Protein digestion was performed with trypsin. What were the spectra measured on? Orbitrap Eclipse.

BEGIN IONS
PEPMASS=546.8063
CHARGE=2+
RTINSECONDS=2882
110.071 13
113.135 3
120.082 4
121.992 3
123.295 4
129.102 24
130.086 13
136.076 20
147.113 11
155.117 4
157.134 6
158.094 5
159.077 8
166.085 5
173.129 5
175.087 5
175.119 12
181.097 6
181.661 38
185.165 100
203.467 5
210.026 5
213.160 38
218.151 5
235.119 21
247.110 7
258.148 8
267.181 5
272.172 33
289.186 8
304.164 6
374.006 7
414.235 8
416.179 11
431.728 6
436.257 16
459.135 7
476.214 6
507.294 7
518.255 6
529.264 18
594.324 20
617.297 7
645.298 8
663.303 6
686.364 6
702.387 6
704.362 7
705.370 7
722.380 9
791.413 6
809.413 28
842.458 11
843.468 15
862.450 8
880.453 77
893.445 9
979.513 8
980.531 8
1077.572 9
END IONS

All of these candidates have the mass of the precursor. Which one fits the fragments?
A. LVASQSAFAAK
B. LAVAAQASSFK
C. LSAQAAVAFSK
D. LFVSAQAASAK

The peptide is LVASQSAFAAK (A). The matched b and y ions number 11 for A, 3 for B, 2 for C and 3 for D.

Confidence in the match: 99%
Labelled peaks: 120.082 [F immonium], 129.102 [y1-H2O], 130.086 [y1-NH3], 147.113 [y1], 159.077 [int(AS)], 185.165 [a2], 213.160 [b2], 218.151 [y2], 289.186 [y3], 431.728 [y9-H2O 2+], 436.257 [y4], 507.294 [y5], 594.324 [y6], 704.362 [y7-H2O], 722.380 [y7], 791.413 [y8-H2O], 809.413 [y8], 862.450 [y9-H2O], 880.453 [y9], 979.513 [y10]